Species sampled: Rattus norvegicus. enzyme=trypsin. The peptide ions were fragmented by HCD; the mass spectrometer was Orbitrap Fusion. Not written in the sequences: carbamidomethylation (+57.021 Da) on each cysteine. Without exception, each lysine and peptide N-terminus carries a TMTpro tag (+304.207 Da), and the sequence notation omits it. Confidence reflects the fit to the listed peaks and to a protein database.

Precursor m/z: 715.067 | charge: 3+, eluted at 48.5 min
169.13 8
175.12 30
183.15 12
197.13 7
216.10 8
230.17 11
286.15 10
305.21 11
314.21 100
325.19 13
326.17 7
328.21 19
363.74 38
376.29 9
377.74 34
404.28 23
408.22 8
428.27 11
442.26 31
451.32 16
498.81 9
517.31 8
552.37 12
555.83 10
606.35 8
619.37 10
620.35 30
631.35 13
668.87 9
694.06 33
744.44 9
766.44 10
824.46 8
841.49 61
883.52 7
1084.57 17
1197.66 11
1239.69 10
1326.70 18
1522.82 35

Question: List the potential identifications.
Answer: VSMPVQLNEPLNTLQR
Reliability: high

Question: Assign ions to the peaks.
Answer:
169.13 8 none
175.12 30 y1
183.15 12 none
197.13 7 none
216.10 8 none
230.17 11 none
286.15 10 y2-NH3
305.21 11 whole tag
314.21 100 none
325.19 13 int(PVQ)
326.17 7 none
328.21 19 none
363.74 38 none
376.29 9 a1
377.74 34 none
404.28 23 b1
408.22 8 none
428.27 11 none
442.26 31 int(LNTL)
451.32 16 none
498.81 9 none
517.31 8 y4
552.37 12 none
555.83 10 none
606.35 8 none
619.37 10 none
620.35 30 none
631.35 13 y5
668.87 9 none
694.06 33 none
744.44 9 y6
766.44 10 none
824.46 8 y7-NH3
841.49 61 y7
883.52 7 none
1084.57 17 y9
1197.66 11 y10
1239.69 10 none
1326.70 18 none
1522.82 35 none

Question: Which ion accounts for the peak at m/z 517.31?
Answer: The peak at m/z 517.31 is the ion y4, which here means the last 4 residues (TLQR), charge 1+.

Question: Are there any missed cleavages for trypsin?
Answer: None present.

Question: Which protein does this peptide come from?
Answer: Oxysterol-binding protein (Osbpl7, A0ABK0L2K0), residues 489 to 504.